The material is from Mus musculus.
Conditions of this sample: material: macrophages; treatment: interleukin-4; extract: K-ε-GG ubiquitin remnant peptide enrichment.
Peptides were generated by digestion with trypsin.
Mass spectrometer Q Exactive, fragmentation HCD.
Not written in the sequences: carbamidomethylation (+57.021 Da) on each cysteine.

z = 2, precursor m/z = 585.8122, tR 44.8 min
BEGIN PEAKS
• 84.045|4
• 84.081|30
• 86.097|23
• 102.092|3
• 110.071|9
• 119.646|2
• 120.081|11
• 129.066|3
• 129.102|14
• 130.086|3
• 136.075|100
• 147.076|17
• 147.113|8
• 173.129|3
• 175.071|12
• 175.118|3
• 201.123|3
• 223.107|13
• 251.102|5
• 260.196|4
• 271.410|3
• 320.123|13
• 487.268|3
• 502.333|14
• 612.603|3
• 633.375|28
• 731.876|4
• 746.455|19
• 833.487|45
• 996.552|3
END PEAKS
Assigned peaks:
y1: 147.11
y2: 260.20
y3: 502.33
y4: 633.38
y5: 746.46
y6: 833.49
y7: 996.55
b2: 175.07
y1-18: 129.10
y1-17: 130.09
b3-18: 320.12
a2: 147.08
internal-SL-28: 173.13
internal-SL: 201.12
internal-SY-28: 223.11
internal-SY: 251.10
internal-LMK[+114.0429]: 487.27
immonium K-17: 84.08
immonium L/I: 86.10
immonium Y: 136.08
Call: SSYSLMK[+114.0429]LK - 0.99
Molecular formula: C51H87N13O16S | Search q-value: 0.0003 | Organism: Mus musculus | Neutral mass: 1169.610 Da | Order not fixed by the main ion series: none